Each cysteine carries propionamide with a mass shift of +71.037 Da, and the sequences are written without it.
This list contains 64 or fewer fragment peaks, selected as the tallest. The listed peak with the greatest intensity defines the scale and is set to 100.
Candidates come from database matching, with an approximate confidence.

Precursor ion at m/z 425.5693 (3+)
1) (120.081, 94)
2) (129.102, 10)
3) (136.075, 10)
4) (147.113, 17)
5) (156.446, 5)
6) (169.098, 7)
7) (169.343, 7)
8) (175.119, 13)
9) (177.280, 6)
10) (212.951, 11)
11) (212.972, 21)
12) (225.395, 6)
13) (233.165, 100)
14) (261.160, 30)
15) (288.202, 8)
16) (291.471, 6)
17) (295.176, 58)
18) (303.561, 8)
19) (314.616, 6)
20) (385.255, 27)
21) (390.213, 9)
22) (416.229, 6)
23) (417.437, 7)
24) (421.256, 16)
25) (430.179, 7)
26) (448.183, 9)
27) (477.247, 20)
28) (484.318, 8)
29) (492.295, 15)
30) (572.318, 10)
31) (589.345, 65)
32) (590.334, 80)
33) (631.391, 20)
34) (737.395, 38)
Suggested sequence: M(ox)AGATPVFVPLR
How sure: confident
Molecular formula: C58H95N15O15S | Calculated monoisotopic mass: 1273.6853 Da | Cleavages seen: 6 of 11 | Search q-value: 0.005 | Precursor neutral mass: 1273.686 Da | Order not fixed by the main ion series: M1-T5, P6-V7
Matched peaks:
m/z 120.081: Imm-F
m/z 385.255: y3+
m/z 631.391: y5+
m/z 175.119: y1+
m/z 448.183: b5+
m/z 484.318: y4+
m/z 288.202: y2+
m/z 430.179: b5-H2O+

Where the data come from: Sample source (organism): Bos taurus. Recorded for this sample: strain: German Holstein; material: kidney cortex and medulla; medium: total mixed ration, 15% crude protein. The digest was prepared with trypsin. Data acquired on Q Exactive HF.